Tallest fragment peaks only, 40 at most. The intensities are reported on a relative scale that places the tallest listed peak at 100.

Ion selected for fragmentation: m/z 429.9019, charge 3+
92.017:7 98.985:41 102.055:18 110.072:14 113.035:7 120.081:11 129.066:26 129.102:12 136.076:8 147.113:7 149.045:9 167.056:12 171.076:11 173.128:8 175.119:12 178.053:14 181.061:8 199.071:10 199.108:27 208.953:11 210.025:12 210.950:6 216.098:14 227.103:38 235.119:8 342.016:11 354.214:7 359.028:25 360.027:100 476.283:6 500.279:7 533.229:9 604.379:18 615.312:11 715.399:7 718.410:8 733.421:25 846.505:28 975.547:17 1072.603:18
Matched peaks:
* 102.055 = imm E
* 129.102 = y1-H2O
* 147.113 = y1
* 199.071 = b2-NH3
* 216.098 = b2
* 604.379 = y5
* 733.421 = y6
* 846.505 = y7
* 975.547 = y8
* 1072.603 = y9
Hits: {"TNPEIQ[Deamidated]STLRK": "firm, 99%"}
Molecular formula: C54H94N16O20 | Theoretical neutral mass: 1286.6830 Da | Matched intensity: 26% | Precursor neutral mass: 1286.684 Da | Stretches of unproven order: T1-N2, S7-R10

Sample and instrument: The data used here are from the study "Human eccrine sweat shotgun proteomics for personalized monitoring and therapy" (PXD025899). Sample from Homo sapiens. Experimental condition: material: eccrine sweat; clinical group: healthy. Protease: trypsin. The experiment used Q Exactive Plus as its mass spectrometer. The software merged each recognised isotope cluster into one peak at charge 1.